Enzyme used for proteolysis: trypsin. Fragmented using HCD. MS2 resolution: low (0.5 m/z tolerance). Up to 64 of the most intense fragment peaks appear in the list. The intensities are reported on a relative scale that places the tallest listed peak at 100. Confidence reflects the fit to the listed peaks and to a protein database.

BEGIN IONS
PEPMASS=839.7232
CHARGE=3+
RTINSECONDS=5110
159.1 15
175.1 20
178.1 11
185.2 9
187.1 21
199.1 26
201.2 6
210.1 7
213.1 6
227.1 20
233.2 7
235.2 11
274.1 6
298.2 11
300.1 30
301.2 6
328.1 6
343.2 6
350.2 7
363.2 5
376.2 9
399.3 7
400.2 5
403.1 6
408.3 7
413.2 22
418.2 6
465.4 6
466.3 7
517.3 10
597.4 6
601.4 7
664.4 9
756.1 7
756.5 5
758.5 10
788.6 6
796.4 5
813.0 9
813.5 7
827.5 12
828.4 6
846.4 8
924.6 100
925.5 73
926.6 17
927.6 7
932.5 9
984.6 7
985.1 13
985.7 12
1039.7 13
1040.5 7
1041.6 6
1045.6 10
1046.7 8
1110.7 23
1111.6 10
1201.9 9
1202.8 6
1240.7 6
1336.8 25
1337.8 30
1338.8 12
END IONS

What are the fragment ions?
175.1 [y1] | 418.2 [y3] | 517.3 [y4] | 664.4 [y5] | 827.5 [y6] | 924.6 [y7] | 1039.7 [y8] | 1336.8 [y11] | 1201.9 [y21^2+] | 187.1 [b2] | 300.1 [b3] | 399.3 [b4] | 788.6 [b15-H2O^2+] | 159.1 [a2] | 1110.7 [y9 or b10] | 828.4 [y6 iso1] | 925.5 [y7 iso1] | 1040.5 [y8 iso1]

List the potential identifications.
DALVDFSAQYAPEADPYFVQDR (confidence 0.99)

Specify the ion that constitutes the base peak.
Peak at m/z 924.6, assigned y7: the last 7 residues (PYFVQDR), charge 1+.

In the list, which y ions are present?
y1, y3, y4, y5, y6, y7, y8, y11 and y21.

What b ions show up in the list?
b2, b3 and b4.

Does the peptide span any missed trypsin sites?
No.